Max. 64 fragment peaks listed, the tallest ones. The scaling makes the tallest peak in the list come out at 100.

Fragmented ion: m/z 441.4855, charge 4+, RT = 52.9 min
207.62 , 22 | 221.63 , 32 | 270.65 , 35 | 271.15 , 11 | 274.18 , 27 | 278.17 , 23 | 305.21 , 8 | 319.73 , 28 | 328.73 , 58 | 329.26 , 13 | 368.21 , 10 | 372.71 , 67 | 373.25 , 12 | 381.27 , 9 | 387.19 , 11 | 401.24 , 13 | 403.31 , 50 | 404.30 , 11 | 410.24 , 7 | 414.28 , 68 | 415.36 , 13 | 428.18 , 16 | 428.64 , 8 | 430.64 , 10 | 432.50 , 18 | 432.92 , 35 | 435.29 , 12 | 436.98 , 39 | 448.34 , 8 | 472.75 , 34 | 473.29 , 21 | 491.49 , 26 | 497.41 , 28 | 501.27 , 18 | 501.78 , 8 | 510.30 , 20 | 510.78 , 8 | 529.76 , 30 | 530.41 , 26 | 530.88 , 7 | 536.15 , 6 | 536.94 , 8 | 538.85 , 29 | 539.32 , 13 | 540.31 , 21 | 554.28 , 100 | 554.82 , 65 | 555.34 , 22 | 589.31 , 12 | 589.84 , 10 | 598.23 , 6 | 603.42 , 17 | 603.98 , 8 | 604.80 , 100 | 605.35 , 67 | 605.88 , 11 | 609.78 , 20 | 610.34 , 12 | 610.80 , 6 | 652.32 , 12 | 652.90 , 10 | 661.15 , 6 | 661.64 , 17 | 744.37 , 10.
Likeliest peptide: (+304.21)-HLTYAEGFHEVR - 99%
Modified residues: a TMTpro tag on the N-terminus
Elemental formula: C74[13C]7H120N20[15N]2O22
Precursor mass error: +0.3 ppm
Cleavages seen: 9 of 11
Protein's organism: Streptomyces formicae
Precursor neutral mass: 1761.913 Da
Residues the ladder does not order: A5-E6, V11-R12
Fragment matches:
- b1^2+, 221.63
- y4^2+, 270.65
- y2, 274.18
- b2^2+, 278.17
- b3^2+, 328.73
- y6^2+, 372.71
- y3, 403.31
- y3 13C, 404.30
- b4^2+, 410.24
- a1, 414.28
- y8^2+, 472.75
- b6^2+, 510.30
- b7^2+, 538.85
- y4, 540.31
- y9^2+, 554.28
- y10^2+, 604.80
- y11^2+, 661.64
- y6, 744.37

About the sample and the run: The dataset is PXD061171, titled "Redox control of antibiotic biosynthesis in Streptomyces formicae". Sample species: Streptomyces formicae. Conditions of this sample: material: whole-cell biomass; medium: SFM agar; time: 5 days growth. Enzyme: trypsin. How were the spectra acquired? On Orbitrap Eclipse, using CID. Fragments were measured at unit resolution, so match them within 0.5 m/z.